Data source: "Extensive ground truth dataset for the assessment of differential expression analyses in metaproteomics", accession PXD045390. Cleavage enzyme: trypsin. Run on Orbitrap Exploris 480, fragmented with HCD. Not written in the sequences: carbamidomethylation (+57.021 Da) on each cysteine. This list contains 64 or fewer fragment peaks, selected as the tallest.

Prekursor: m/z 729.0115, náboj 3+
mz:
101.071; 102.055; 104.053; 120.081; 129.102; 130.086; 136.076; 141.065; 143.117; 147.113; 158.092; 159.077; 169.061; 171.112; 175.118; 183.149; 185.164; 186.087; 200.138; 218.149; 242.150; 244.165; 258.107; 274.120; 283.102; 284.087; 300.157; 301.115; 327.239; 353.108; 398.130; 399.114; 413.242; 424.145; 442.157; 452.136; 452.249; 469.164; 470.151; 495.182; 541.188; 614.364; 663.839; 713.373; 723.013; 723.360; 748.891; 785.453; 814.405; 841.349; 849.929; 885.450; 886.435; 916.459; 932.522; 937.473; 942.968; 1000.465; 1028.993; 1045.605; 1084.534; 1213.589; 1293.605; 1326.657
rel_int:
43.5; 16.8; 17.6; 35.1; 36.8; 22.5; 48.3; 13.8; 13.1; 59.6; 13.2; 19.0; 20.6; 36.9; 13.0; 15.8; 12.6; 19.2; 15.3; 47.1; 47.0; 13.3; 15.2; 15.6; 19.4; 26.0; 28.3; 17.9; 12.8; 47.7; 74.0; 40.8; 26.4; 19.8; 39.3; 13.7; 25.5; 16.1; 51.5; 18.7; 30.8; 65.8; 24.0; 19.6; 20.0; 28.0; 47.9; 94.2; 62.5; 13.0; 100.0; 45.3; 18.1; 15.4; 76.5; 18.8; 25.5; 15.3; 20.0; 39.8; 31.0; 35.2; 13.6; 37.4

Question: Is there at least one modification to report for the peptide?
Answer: Yes, it bears deamidation on N4.

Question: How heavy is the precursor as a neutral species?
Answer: 2184.013 Da, where the mass equals 3 times (m/z − 1.00728).

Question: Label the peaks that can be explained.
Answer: 849.93 is y15++, 398.13 is b4-H2O, 814.41 is y14++, 147.11 is y1, 470.15 is b5-NH3, 136.08 is immonium Y, 748.89 is y13++, 218.15 is y2, 885.45 is y16++, 101.07 is a1, 399.11 is b4-NH3, 1326.66 is y11, 171.11 is AV internal, 129.10 is y1-H2O, 1213.59 is y10, 120.08 is immonium F, 1084.53 is y9, 541.19 is b6-NH3, 413.24 is AVIE internal, 284.09 is b3-NH3, 942.97 is y17++, 452.25 is y4, 663.84 is y11++, 130.09 is y1-NH3, 169.06 is b2-NH3, 1028.99 is y19++, 723.01 is precursor-H2O+++, 713.37 is y12++, 283.10 is b3-H2O, 186.09 is b2, 937.47 is y8, 301.12 is b3, 104.05 is immonium M, 102.06 is immonium E, 469.16 is b5-H2O, 274.12 is AAM internal, 200.14 is y2-H2O, 1000.47 is y18++, 258.11 is N[Deamidated]AA internal, 158.09 is a2, 143.12 is AV-CO internal, 841.35 is b9-H2O

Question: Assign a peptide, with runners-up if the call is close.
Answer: QGDN[Deamidated]AAMAVIEFVDRDAYAK (0.99)

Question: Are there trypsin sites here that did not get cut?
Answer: Count: 1. Location: after R15.

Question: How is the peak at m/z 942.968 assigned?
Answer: m/z 942.968 is y17++: the last 17 residues (NAAMAVIEFVDRDAYAK), charge 2+.